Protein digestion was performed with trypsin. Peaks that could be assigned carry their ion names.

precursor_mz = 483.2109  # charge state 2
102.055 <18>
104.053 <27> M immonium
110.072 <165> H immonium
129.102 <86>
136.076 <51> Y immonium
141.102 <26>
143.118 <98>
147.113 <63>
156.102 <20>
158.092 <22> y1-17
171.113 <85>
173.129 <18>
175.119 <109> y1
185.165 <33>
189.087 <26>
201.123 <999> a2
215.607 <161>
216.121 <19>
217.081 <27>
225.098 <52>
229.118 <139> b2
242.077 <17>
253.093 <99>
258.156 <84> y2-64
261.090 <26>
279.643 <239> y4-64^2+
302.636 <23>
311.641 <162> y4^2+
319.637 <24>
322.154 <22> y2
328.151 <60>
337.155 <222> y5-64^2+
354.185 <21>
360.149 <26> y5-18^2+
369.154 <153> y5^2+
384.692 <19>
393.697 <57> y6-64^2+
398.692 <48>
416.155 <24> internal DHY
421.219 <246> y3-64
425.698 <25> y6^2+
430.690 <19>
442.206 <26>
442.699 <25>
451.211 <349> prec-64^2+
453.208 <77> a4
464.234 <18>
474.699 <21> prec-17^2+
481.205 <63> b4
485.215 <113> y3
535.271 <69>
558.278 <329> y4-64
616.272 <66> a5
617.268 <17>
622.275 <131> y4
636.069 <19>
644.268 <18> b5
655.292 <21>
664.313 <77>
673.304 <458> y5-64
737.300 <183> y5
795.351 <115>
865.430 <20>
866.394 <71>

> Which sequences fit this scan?
DIDHYM[Oxidation]R
Posterior probability: 0.99

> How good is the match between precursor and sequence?
That is an error of 0.0 ppm, since the calculated m/z is 483.2109.

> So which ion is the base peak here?
Peak at m/z 201.123, assigned a2: the first 2 residues (DI), charge 1+, minus CO.